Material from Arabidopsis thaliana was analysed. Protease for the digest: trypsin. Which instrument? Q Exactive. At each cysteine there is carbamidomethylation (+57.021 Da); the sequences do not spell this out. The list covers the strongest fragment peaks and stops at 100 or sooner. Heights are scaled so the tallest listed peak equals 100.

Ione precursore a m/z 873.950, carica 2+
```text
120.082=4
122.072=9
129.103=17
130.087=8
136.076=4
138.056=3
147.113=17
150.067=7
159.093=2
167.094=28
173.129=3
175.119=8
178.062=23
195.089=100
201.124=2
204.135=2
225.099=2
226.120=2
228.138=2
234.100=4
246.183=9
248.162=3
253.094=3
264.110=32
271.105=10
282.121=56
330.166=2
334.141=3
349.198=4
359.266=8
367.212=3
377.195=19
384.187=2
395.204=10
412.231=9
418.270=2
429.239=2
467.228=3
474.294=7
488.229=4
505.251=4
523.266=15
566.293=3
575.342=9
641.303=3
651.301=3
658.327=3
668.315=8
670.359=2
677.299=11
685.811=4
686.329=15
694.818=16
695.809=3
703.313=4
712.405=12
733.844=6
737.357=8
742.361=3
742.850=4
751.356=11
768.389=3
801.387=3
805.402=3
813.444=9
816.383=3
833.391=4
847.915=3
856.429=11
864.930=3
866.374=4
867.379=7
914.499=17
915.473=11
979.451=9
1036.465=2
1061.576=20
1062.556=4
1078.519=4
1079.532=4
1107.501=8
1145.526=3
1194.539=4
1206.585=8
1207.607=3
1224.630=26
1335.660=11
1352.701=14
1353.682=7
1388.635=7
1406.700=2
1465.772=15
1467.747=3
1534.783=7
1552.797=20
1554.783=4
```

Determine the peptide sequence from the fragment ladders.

The 2+ precursor ion, m/z 873.950, has neutral mass 1745.885 Da.

y ladder, read from the C-terminal end, beginning with water plus a proton (19.018):
y1 147.113: +128.095 = K
y2 246.183: +99.070 = V
y3 359.266: +113.083 = L/I
y4 474.294: +115.028 = D
y5 575.342: +101.048 = T
y6 712.405: +137.063 = H
y7 813.444: +101.039 = T
y8 914.499: +101.055 = T
y9 1061.576: +147.077 = F
y10 1224.630: +163.054 = Y
y11 1352.701: +128.071 = Q
y12 1465.772: +113.071 = L/I
y13 1552.797: +87.025 = S
Remainder from the last y ion to MH+: 194.10 = a gap consistent with G + H, or P + P

Reading from the N-terminal end, the b series starts at a proton (1.007):
b2 195.089: +194.082 = a gap consistent with G + H
b3 282.121: +87.032 = S
b4 395.204: +113.083 = L/I
b5 523.266: +128.062 = Q
b6 686.329: +163.063 = Y
b7 833.391: +147.062 = F
b 1388.635: +555.244 = a stretch of undetermined residues
Remainder from the last b ion to MH+ minus water: 340.25 = a stretch of undetermined residues

What the steps support is {194.082}SLQYFTTHTDLVK; they leave the rest open. L = Leu or Ile.

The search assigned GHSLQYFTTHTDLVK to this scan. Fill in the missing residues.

- GH: calculated 194.080, observed 194.082
The whole peptide comes to 1745.874 Da, against 1745.885 measured.

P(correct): 0.99
Fragment assignments:
mz,ion
195.09,b2
282.12,b3
264.11,b3-H2O
167.09,a2
1224.63,y10
1552.80,y13
1061.58,y9
377.20,b4-H2O
147.11,y1
914.50,y8
129.10,y1-H2O
694.82,b12 2+
523.27,b5
686.33,b6
1465.77,y12
1352.70,y11
712.41,y6
1335.66,y11-NH3
751.36,b13 2+
395.20,b4
813.44,y7
246.18,y2
575.34,y5
668.32,b6-H2O
130.09,y1-NH3
359.27,y3
1388.64,b12
474.29,y4
1534.78,y13-H2O
685.81,b12-H2O 2+
833.39,b7
505.25,b5-H2O
136.08,immonium Y
742.85,b13-NH3 2+
120.08,immonium F
742.36,b13-H2O 2+
1207.61,y10-NH3
805.40,a7
816.38,b7-NH3
768.39,y13-NH3 2+
173.13,int. SL-CO
864.93,p-H2O 2+
367.21,a4
467.23,int. HTDL
201.12,int. SL
330.17,int. TDL
429.24,int. TDLV
225.10,int. HS